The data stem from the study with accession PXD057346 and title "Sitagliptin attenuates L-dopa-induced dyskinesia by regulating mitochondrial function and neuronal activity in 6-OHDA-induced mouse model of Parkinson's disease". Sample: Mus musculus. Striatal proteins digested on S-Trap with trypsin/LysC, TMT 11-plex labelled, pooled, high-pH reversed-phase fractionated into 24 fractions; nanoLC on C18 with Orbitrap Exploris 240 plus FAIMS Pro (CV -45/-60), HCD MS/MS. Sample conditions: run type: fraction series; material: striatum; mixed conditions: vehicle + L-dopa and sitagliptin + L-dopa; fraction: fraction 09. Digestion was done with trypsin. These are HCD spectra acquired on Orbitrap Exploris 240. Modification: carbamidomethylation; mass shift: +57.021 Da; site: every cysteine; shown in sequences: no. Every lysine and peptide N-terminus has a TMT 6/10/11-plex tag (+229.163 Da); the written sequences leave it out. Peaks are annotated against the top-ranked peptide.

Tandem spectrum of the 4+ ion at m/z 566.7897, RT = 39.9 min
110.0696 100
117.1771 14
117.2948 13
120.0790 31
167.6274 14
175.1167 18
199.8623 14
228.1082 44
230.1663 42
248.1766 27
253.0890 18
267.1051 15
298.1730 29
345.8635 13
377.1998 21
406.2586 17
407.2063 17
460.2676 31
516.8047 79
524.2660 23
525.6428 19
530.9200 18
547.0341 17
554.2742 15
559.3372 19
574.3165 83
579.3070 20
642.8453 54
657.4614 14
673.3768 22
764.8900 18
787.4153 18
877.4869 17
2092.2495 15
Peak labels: y1 175.1167; y5^2 460.2676; y6^2 516.8047; y7^2 574.3165; y8^2 642.8453; b1 377.1998; b2 524.2660; b3-CH4SO 559.3372; b4-CH4SO 673.3768; b5-CH4SO 787.4153; internal HD 253.0890; internal EH 267.1051; immonium H 110.0696; immonium F 120.0790; tag ion 230.1663
Leading candidate: M(+15.99)FVNNEHDLQVCKR (confident)
Monoisotopic mass: 2263.1607 Da
Mass error: -13.7 ppm
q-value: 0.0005
Protein: AP2-associated protein kinase 1 (Aak1, Q3UHJ0)
Location: 76-89
Species: Mus musculus
Neutral mass: 2263.130 Da
Residues whose order the peaks leave open: V3-E6, Q10-K13